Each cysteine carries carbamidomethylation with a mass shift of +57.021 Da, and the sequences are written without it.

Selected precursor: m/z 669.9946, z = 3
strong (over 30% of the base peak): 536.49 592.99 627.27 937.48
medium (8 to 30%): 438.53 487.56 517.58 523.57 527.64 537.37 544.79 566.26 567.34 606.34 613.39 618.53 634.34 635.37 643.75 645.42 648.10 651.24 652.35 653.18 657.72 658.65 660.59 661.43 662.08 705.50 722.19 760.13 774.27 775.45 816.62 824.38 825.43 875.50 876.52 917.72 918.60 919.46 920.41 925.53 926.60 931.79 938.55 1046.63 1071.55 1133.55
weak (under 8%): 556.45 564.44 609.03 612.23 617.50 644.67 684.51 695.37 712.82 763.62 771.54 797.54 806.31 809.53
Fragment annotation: y5 645.42, y7 +TE 875.50, y9 +PV 1071.55, y9^2+ 536.49, y10^2+ +L 592.99, y11^2+ +E 657.72, y12^2+ +E 722.19, y13^2+ +V 771.54, y15^2+ +YE 917.72, b5 566.26, b6 +E 695.37, b7 +E 824.38, b8 +L 937.48, b10 +PV 1133.55, y12-H2O^2+ 712.82, b7-H2O 806.31, b8-H2O 919.46, b11-H2O^2+ 609.03, b7 iso1 825.43, y7 iso1 876.52, b8 iso1 938.55
Assignment: SSYEVEELPVTEQELQK
Reliability: 99%
Formula: C87H138N20O34; Monoisotopic mass: 2006.9684 Da; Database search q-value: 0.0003; Taxon: Mus musculus

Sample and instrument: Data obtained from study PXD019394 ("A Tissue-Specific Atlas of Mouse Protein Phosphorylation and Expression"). The sample was prepared from Mus musculus. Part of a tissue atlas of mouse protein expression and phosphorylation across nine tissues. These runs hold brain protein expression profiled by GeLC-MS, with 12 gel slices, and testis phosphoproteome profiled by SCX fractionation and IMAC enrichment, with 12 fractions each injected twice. Sample conditions: run type: fraction series; material: brain; extract: whole proteome, in-gel tryptic digest; fraction: 1. Proteins were cut into peptides with trypsin. Instrument used: LTQ Orbitrap. Fragmentation used: CID. Low-resolution MS/MS; allow 0.5 m/z on fragment masses.